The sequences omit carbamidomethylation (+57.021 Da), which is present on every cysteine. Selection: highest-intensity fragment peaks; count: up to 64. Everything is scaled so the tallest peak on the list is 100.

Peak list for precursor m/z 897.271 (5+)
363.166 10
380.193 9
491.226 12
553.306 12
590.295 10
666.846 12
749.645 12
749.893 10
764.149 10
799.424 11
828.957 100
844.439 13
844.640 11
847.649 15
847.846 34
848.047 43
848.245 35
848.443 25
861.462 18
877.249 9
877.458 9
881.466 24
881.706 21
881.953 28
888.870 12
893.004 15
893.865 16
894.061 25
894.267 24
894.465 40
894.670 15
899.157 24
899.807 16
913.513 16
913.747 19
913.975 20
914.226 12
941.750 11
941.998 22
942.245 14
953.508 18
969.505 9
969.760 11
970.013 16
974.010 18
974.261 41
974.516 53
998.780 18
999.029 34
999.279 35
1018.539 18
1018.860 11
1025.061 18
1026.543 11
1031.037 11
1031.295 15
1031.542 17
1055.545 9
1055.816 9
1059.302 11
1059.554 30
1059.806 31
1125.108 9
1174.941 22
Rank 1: TFNQVEIKPEMIGHYLGEFSITYKPVKHGRPGIGATHSSR - good
PTMs: none; Bond coverage: 13 of 39; Protein: Small ribosomal subunit protein uS19 (RPS15, P62841); Protein positions: 101-140; Organism: Homo sapiens; Observed mass: 4481.319 Da; Order not fixed by the main ion series: T1-F2, E6-K8, P9-H14, G17-F19, S20-I21, T22-Y23, P25-K27, H28-R40
Explained peaks:
363.166 10 b3
380.193 9 ?
491.226 12 b4
553.306 12 ?
590.295 10 b5
666.846 12 y13++
749.645 12 ?
749.893 10 ?
764.149 10 ?
799.424 11 ?
828.957 100 y16++
844.439 13 ?
844.640 11 ?
847.649 15 y38^5
847.846 34 y38^5 isotope
848.047 43 y38^5 2nd isotope
848.245 35 y38^5 3rd isotope
848.443 25 ?
861.462 18 y24+++
877.249 9 ?
877.458 9 ?
881.466 24 ?
881.706 21 ?
881.953 28 ?
888.870 12 ?
893.004 15 y17++
893.865 16 precursor-NH3^5
894.061 25 precursor-NH3^5 isotope
894.267 24 precursor-NH3^5 2nd isotope
894.465 40 precursor-NH3^5 3rd isotope
894.670 15 ?
899.157 24 y25+++
899.807 16 ?
913.513 16 ?
913.747 19 ?
913.975 20 ?
914.226 12 ?
941.750 11 ?
941.998 22 ?
942.245 14 ?
953.508 18 y26+++
969.505 9 ?
969.760 11 ?
970.013 16 ?
974.010 18 ?
974.261 41 ?
974.516 53 ?
998.780 18 ?
999.029 34 ?
999.279 35 ?
1018.539 18 ?
1018.860 11 ?
1025.061 18 y19++
1026.543 11 ?
1031.037 11 ?
1031.295 15 ?
1031.542 17 ?
1055.545 9 ?
1055.816 9 ?
1059.302 11 ?
1059.554 30 ?
1059.806 31 ?
1125.108 9 y21++
1174.941 22 y32+++

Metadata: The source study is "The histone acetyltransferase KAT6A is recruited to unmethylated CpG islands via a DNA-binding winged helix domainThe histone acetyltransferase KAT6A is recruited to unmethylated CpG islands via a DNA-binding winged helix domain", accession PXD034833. Source organism: Homo sapiens. Sample details: strain: HEK293; material: cells; extract: FLAG immunoprecipitation. Enzyme: trypsin. Acquired on Q Exactive HF with HCD.